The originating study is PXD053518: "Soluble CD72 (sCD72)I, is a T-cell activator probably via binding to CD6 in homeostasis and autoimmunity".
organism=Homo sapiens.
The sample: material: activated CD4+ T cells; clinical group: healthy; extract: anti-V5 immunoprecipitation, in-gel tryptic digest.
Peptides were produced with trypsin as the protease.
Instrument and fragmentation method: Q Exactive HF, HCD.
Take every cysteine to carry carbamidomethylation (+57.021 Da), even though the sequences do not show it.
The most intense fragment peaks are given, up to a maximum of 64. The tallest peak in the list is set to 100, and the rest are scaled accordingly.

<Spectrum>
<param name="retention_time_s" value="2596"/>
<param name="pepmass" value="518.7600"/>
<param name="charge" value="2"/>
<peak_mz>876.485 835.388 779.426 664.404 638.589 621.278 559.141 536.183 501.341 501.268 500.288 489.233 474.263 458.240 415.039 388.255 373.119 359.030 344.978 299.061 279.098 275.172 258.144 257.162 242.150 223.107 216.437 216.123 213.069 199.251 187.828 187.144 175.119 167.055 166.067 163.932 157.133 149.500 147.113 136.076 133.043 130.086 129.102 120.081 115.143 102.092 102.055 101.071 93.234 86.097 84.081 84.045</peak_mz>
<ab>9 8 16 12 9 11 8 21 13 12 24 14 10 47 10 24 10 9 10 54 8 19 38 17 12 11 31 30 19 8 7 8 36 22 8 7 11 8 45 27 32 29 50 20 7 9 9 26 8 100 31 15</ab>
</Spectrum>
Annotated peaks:
147.113,y1 +K
275.172,y2 +Q
388.255,y3 +I
501.341,y4 +I
664.404,y5 +Y
779.426,y6 +D
876.485,y7 +P
373.119,b3 +CPD
536.183,b4 +Y
129.102,y1-H2O
130.086,y1-NH3
257.162,y2-H2O
258.144,y2-NH3
133.043,a1
489.233,internal PDYI
84.045,imm. Q-NH3
84.081,imm. K-NH3
86.097,imm. L/I
101.071,imm. Q
136.076,imm. Y
Candidate: CPDYIIQK (prob. 0.99)
Modified residues: only the fixed ones; Molecular formula: C46H73N11O14S; Bond coverage: 7 of 7; Organism: Homo sapiens; Precursor neutral mass: 1035.505 Da; Order not shown by the fragments: none